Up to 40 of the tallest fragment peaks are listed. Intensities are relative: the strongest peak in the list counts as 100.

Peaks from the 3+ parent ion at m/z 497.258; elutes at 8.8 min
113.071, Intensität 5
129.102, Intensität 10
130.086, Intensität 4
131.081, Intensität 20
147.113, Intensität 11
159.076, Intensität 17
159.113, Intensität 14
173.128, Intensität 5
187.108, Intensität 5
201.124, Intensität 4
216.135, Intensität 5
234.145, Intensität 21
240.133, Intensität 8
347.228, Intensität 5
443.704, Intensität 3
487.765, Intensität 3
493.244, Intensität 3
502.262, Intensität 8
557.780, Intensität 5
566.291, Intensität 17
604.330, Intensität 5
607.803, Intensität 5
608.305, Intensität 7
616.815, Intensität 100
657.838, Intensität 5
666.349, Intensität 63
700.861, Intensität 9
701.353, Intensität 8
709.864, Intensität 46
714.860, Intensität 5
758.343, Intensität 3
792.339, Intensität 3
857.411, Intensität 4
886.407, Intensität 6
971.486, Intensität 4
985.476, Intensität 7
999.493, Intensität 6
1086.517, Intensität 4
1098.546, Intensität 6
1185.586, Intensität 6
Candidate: ASVTQQRDEQLSK (near certain, 99%)
Modifications: none; Molecular formula: C60H104N20O24; Protein match: Uncharacterized protein (Amuc_1230, B2URH0); Observed mass: 1488.752 Da
Peak annotations:
113.071, Intensität 5 [?]
129.102, Intensität 10 [y1-H2O]
130.086, Intensität 4 [y1-NH3]
131.081, Intensität 20 [a2]
147.113, Intensität 11 [y1]
159.076, Intensität 17 [b2]
159.113, Intensität 14 [internal SV-CO]
173.128, Intensität 5 [internal VT-CO]
187.108, Intensität 5 [internal SV]
201.124, Intensität 4 [internal VT]
216.135, Intensität 5 [y2-H2O]
234.145, Intensität 21 [y2]
240.133, Intensität 8 [b3-H2O]
347.228, Intensität 5 [y3]
443.704, Intensität 3 [?]
487.765, Intensität 3 [?]
493.244, Intensität 3 [?]
502.262, Intensität 8 [y8^2]
557.780, Intensität 5 [y9-NH3^2]
566.291, Intensität 17 [y9^2]
604.330, Intensität 5 [y5]
607.803, Intensität 5 [?]
608.305, Intensität 7 [y10-NH3^2]
616.815, Intensität 100 [y10^2]
657.838, Intensität 5 [y11-NH3^2]
666.349, Intensität 63 [y11^2]
700.861, Intensität 9 [y12-H2O^2]
701.353, Intensität 8 [?]
709.864, Intensität 46 [y12^2]
714.860, Intensität 5 [?]
758.343, Intensität 3 [?]
792.339, Intensität 3 [?]
857.411, Intensität 4 [?]
886.407, Intensität 6 [?]
971.486, Intensität 4 [?]
985.476, Intensität 7 [?]
999.493, Intensität 6 [?]
1086.517, Intensität 4 [?]
1098.546, Intensität 6 [?]
1185.586, Intensität 6 [?]

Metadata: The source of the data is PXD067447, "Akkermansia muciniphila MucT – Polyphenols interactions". The biological source of the sample is Akkermansia muciniphila ATCC BAA-835. Sample conditions: strain: MucT (ATCC BAA-835); material: cells; medium: basal medium; treatment: vehicle control; time: 12 h. Digest: trypsin. Tandem mass spectra were obtained on Orbitrap Exploris 480 by means of HCD fragmentation.